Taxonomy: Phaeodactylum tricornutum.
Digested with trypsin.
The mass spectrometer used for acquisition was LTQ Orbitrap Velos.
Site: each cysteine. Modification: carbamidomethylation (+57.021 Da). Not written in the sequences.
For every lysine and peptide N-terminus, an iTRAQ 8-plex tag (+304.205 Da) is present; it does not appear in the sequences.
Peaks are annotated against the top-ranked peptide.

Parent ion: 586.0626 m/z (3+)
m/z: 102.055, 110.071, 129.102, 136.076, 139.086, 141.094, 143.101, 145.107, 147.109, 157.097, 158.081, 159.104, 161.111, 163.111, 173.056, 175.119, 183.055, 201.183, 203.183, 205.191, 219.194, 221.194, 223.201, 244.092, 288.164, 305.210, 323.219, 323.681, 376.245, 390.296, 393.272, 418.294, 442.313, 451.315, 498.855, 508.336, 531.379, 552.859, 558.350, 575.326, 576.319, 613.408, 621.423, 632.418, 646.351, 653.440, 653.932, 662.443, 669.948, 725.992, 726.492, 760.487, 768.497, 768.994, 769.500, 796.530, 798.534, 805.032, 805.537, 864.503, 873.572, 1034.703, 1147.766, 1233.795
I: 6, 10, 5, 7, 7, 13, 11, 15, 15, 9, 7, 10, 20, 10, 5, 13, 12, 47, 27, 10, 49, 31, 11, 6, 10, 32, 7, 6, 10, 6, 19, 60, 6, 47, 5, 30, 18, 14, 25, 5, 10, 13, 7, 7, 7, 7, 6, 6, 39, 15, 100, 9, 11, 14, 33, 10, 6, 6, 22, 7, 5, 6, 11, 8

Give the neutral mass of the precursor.
The neutral mass is 1755.166 Da, from (m/z − 1.00728) × 3.

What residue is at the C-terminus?
It is lysine (K).

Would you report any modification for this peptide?
Nope.

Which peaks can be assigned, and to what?
451.32 → y(1)
442.31 → y(2)^2
498.86 → y(3)^2
613.41 → y(5)^2
669.95 → y(6)^2
418.29 → b(1)
531.38 → b(2)
760.49 → b(4)
873.57 → b(5)
653.44 → b(6)^2
305.21 → intact tag

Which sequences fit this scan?
ILTQLKK 99%

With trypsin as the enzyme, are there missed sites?
missed=1; after K6.

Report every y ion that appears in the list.
y1, y2, y3, y5 and y6.

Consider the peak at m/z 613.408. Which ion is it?
The ion y(5)^2 accounts for m/z 613.408: the last 5 residues (TQLKK), charge 2+.